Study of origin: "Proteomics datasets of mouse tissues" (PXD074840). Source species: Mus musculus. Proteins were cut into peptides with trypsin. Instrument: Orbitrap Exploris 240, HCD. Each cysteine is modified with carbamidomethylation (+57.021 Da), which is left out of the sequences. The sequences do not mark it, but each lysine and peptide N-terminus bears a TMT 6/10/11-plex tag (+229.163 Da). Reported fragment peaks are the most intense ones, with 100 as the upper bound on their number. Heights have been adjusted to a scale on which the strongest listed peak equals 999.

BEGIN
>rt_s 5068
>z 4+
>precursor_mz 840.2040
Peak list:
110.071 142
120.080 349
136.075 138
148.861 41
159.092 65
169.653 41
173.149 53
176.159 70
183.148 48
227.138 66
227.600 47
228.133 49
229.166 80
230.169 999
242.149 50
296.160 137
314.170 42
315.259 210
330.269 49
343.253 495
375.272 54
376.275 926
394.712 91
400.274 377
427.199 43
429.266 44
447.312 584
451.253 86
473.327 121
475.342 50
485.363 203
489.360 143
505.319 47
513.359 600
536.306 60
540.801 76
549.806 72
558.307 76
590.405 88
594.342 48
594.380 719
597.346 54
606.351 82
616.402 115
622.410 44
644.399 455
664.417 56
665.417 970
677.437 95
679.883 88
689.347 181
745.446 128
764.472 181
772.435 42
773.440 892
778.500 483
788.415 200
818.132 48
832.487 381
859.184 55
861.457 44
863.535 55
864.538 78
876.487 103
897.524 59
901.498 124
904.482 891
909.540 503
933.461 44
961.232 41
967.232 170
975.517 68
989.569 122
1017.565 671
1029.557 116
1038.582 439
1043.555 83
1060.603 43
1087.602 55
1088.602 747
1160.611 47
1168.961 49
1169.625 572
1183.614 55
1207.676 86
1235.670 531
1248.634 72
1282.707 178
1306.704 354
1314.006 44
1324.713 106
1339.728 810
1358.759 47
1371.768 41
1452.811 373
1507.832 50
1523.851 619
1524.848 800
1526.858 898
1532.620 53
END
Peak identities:
mz,ion
230.17,intact tag
376.28,y1+
788.42,b6+
689.35,b5+
764.47,y5+
489.36,y2+
901.50,b7+
1029.56,b8+
677.44,y4+
590.41,y3+
558.31,b4+
863.54,y6+
429.27,b3+
Potential peptides:
- GAAEMVLQMISACKGETGAMVSSTLK: 90%
Molecular formula: C134[13C]12H252N33[15N]3O44S4 | Theoretical neutral mass: 3356.7785 Da | Explained intensity: 14% | Cleavages seen: 12 of 25 | Taxon: Mus musculus | Observed mass: 3356.787 Da